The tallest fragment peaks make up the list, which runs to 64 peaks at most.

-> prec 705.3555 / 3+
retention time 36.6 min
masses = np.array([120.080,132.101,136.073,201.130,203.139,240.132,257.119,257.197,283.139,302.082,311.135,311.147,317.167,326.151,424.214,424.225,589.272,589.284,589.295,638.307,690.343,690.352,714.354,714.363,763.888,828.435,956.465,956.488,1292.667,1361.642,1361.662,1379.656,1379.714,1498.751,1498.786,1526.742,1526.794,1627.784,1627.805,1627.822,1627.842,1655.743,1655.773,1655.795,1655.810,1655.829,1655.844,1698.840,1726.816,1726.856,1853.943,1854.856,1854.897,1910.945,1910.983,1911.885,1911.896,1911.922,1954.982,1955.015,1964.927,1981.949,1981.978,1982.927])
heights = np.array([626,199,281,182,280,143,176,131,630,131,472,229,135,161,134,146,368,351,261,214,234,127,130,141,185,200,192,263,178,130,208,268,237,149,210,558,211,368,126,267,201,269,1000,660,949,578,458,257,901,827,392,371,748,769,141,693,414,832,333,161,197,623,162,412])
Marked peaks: y1 (132.101) | y2 (203.139) | b5 (714.354) | b10 (1292.667) | b11 (1379.714) | b11(2+) (690.343) | b12 (1526.742) | b12(2+) (763.888) | b13 (1655.795) | b13(2+) (828.435) | b14 (1726.816) | b15 (1854.897) | b16 (1911.922) | b16(2+) (956.465) | b17 (1982.927) | y17-NH3 (1910.945) | b2-NH3 (326.151) | b10-NH3(2+) (638.307) | b11-H2O (1361.662) | b17-H2O (1964.927) | a12 (1498.751) | a13 (1627.805) | a14 (1698.840) | imm. F (120.080)
Peptide call: WRLEEFGRFASFEAQGAL
Conf.: 0.99
Formula: C98H140N26O27
Calculated monoisotopic mass: 2113.0381 Da
Share of listed intensity explained: 39%
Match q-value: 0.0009
Neutral mass: 2113.045 Da
Stretches of unproven order: W1-E5, F6-A10

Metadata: Species of origin: Homo sapiens. Sample conditions: run type: fraction series; strain: IHW09013; material: HLA-homozygous B lymphoblastoid cells; medium: RPMI with 15% fetal bovine serum and sodium pyruvate; extract: HLA-DQ-bound peptides (SPVL3 antibody affinity eluate); fraction: RP-HPLC fraction 26. There was no protease digestion in this experiment. Measurements were performed with TripleTOF 5600 as the instrument.